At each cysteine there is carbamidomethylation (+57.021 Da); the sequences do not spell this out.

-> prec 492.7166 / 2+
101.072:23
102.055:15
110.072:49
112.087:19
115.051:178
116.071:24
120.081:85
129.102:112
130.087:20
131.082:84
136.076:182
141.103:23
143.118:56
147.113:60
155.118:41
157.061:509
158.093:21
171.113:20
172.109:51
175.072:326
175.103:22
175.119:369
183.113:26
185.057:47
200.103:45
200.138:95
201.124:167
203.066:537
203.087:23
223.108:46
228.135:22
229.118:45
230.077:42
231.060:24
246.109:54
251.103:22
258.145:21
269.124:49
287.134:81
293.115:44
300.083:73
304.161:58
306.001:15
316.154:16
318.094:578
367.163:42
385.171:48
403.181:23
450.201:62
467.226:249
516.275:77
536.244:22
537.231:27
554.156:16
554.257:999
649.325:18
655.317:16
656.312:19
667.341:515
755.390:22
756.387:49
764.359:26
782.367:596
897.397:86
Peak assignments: 175.119 is y1; 304.161 is y2; 467.226 is y3; 554.257 is y4; 667.341 is y5; 782.367 is y6; 897.397 is y7; 203.066 is b2; 318.094 is b3; 158.093 is y1-NH3; 287.134 is y2-NH3; 450.201 is y3-NH3; 536.244 is y4-H2O; 537.231 is y4-NH3; 649.325 is y5-H2O; 764.359 is y6-H2O; 185.057 is b2-H2O; 300.083 is b3-H2O; 175.072 is a2; 183.113 is LS-H2O internal; 201.124 is LS internal; 223.108 is SY-CO internal; 229.118 is DL internal; 231.060 is DD internal; 251.103 is SY internal; 293.115 is YE internal; 102.055 is imm(E); 112.087 is imm(R-NH3); 136.076 is imm(Y)
ID: SDDLSYER
Certainty: firm
Could also be: none found
Mods: none
Elemental formula: C40H61N11O18
Calculated monoisotopic mass: 983.4196 Da
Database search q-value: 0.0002
From protein: Bifunctional protein FolD (folD, Q189R8)
Position in protein: 46-53
Protein's organism: Clostridioides difficile
Observed mass: 983.419 Da
Order not fixed by the main ion series: none

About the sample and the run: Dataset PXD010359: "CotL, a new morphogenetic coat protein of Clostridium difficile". The sample originates from Clostridioides difficile 630. Conditions of this sample: strain: 630; material: spores; extract: total spore proteins, urea 8 M. The protein sample was treated with trypsin for digestion. Peptides were fragmented with HCD and the spectra were recorded on Q Exactive HF.